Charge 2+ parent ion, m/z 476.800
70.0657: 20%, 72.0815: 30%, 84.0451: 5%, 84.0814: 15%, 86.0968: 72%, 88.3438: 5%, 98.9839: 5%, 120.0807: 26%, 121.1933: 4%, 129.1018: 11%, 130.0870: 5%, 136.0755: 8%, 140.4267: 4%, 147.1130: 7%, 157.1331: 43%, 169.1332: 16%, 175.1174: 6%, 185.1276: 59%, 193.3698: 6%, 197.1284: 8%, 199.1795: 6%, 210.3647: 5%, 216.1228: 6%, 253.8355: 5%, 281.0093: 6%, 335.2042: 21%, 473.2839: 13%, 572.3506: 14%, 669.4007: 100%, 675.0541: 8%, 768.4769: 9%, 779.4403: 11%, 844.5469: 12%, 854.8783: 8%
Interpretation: AIVPVIQGR (secure)
Mods: none
Calculated monoisotopic mass: 951.5866 Da
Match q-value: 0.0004
Protein match: RNA helicase (GSPATT00029794001, A0BKU6)
Species: Paramecium tetraurelia
Precursor neutral mass: 951.585 Da
Explained peaks:
mz,ion
175.1174,y(1)
473.2839,y(4)
572.3506,y(5)
669.4007,y(6)
335.2042,y(6)^2
768.4769,y(7)
185.1276,b(2)
157.1331,a(2)
169.1332,internal-VP-CO
197.1284,internal-VP
70.0657,imm. P
72.0815,imm. V
84.0451,imm. Q-NH3
86.0968,imm. L/I

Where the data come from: The sample was prepared from Paramecium tetraurelia. Proteins were subjected to digestion with trypsin. Acquired on timsTOF Pro 2.